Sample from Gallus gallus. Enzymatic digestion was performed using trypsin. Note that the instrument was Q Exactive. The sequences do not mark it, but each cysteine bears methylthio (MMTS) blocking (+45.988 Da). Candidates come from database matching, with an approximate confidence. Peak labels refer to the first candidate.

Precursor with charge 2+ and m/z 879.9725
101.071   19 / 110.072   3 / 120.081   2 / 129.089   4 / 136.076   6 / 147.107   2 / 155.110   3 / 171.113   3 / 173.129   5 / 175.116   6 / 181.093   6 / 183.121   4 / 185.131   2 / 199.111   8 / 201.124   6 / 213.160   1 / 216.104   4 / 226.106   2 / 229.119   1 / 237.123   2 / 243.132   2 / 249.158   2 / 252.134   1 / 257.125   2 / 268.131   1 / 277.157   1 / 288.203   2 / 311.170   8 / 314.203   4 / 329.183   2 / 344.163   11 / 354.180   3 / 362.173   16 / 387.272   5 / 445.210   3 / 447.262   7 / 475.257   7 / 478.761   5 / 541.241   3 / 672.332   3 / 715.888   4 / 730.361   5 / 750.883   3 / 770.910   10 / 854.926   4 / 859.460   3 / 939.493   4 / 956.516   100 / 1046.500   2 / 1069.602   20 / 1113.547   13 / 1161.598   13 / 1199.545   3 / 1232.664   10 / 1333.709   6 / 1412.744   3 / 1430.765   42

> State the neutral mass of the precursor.
The calculation (m/z − 1.00728) × 2 returns 1757.930 Da.

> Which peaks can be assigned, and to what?
956.516 y8 | 1430.765 y12 | 1069.602 y9 | 101.071 imm Q | 362.173 internal-PTY | 344.163 internal-PTY-H2O | 770.910 y13-H2O²⁺ | 1232.664 y10 | 311.170 b3-H2O | 475.257 internal-PTYI | 201.124 b2 | 136.076 imm Y | 175.116 y1 | 1333.709 y11 | 387.272 y3 | 173.129 a2 | 478.761 y8²⁺ | 939.493 y8-NH3 | 715.888 y12²⁺ | 672.332 b6-H2O | 1412.744 y12-H2O | 859.460 y7 | 249.158 internal-YI-CO | 288.203 y2 | 257.125 internal-QQ | 329.183 b3 | 213.160 internal-VL | 277.157 internal-YI

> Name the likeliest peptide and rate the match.
ISQPTYIPTQQDVLR
How sure: firm